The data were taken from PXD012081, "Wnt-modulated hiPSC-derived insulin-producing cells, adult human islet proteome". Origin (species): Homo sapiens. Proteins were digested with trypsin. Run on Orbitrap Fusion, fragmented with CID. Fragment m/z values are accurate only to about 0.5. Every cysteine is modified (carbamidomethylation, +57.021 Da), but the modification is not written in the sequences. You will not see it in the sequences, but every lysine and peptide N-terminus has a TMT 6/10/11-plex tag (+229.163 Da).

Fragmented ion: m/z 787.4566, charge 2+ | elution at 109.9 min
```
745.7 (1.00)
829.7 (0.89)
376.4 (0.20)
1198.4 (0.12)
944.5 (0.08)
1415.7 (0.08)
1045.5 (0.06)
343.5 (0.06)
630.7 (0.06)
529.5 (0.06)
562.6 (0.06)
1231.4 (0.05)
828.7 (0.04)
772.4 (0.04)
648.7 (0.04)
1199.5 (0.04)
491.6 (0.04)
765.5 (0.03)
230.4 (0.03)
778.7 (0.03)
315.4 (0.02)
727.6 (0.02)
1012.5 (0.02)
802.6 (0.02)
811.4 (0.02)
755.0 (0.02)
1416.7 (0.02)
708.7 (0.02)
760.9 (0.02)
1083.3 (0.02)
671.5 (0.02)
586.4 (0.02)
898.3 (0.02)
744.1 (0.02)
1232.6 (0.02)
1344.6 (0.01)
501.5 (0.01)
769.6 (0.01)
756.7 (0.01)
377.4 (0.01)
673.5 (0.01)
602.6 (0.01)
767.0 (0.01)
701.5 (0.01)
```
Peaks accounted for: [(376.4, "y1 +K"), (491.6, "y2 +D"), (562.6, "y3 +A"), (772.4, "y5 +PI"), (829.7, "y6 +G"), (944.5, "y7 +N[Deamidated]"), (1045.5, "y8 +T"), (343.5, "b1 +L"), (529.5, "b2 +W"), (630.7, "b3 +T"), (745.7, "b4 +N[Deamidated]"), (802.6, "b5 +G"), (1012.5, "b7 +PI"), (1198.4, "b9 +AD"), (727.6, "b4-H2O"), (315.4, "a1"), (501.5, "a2"), (602.6, "a3"), (778.7, "p-H2O^2"), (377.4, "y1 isotope"), (1199.5, "b9 isotope")]
Best hit: LWTN[Deamidated]GPIADK (prob. 0.99)
PTMs: deamidation on N4 | Chemical formula: C67[13C]8H118N14[15N]2O20 | Calculated monoisotopic mass: 1572.8917 Da | Intensity explained: 84% | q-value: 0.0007 | Protein: Chymotrypsin-C (CTRC, Q99895) | Residues: 163-172 | Protein's organism: Homo sapiens | Residues the ladder does not order: P6-I7